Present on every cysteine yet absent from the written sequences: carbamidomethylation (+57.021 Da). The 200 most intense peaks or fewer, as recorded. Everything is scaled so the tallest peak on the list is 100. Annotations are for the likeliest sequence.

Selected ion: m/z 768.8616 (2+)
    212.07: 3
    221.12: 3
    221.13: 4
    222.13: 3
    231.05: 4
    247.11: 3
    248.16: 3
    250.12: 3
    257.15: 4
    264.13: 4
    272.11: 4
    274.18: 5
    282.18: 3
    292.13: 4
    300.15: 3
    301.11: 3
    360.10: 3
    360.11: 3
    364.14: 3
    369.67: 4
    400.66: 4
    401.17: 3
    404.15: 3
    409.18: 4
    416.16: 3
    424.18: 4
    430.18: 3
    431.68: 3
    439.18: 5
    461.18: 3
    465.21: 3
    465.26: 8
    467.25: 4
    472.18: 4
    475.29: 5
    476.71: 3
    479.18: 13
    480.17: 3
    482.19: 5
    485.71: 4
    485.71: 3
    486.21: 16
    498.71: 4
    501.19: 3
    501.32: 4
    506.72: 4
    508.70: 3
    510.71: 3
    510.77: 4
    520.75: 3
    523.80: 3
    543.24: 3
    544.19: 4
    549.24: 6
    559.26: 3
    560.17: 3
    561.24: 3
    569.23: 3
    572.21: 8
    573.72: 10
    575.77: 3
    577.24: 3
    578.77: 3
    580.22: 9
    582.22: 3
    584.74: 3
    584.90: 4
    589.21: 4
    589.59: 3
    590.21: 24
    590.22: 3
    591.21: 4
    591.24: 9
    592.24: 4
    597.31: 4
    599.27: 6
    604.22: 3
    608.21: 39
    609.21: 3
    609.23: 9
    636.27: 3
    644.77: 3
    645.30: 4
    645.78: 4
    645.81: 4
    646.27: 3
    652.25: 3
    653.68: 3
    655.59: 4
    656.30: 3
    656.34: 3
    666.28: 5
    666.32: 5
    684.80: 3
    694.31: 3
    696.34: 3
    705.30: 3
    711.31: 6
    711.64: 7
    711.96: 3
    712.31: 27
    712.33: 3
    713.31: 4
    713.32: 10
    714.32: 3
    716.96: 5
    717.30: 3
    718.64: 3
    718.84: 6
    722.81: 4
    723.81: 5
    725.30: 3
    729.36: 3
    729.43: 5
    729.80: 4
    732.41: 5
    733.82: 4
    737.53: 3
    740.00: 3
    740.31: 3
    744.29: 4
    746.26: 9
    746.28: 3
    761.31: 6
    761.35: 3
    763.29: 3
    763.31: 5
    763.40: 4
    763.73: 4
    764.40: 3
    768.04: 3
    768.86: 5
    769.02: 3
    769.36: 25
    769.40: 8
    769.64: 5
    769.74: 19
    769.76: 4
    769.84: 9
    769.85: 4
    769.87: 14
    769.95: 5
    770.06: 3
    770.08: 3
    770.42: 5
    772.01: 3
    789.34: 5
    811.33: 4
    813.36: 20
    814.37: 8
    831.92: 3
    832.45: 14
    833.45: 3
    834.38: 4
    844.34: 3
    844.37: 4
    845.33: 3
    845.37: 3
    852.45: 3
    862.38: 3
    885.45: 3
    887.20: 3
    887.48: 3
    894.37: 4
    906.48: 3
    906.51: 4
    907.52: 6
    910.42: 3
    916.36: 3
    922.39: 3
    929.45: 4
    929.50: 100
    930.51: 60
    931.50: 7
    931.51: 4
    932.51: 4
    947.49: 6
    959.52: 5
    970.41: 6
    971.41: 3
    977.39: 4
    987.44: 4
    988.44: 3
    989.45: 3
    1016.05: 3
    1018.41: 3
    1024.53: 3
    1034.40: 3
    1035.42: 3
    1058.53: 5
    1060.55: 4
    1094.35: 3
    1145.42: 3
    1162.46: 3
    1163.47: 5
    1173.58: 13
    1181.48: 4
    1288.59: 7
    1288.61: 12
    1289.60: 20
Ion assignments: 274.18 y2 +VR, 501.32 y4 +NI, 832.45 y7 +TTE, 929.50 y8 +P, 465.26 y8^2+, 1058.53 y9 +E, 1173.58 y10 +D, 1288.61 y11 +D, 479.18 b4, 608.21 b5 +E, 578.77 y10-17^2+, 461.18 b4-18, 590.21 b5-18, 1018.41 b9-18, 221.13 a2, 580.22 a5, 768.86 precursor^2+, 360.11 internal DDE, 591.21 b5-18 isotope, 930.51 y8 isotope, 931.51 y8 2nd isotope, 932.51 y8 3rd isotope
Suggested sequence: TFDDEPTTENIVR (firm, 99%)
Modified residues: none
Elemental formula: C65H101N17O26
Theoretical neutral mass: 1535.7104 Da
Share of listed intensity explained: 29%
Bond coverage: 7 of 12
Source protein: Uncharacterized protein (NEF87_004038, A0ABY6HW53)
Position in protein: 216-228
Precursor neutral mass: 1535.709 Da

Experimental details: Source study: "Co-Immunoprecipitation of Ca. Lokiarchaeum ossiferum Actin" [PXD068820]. Sample from Candidatus Lokiarchaeum ossiferum. Experimental condition: material: formaldehyde-crosslinked cell lysate; treatment: anti-Lokiactin antibody pull-down; extract: immunoprecipitation, on-bead digest. The proteins underwent trypsin digestion. Measured on timsTOF HT.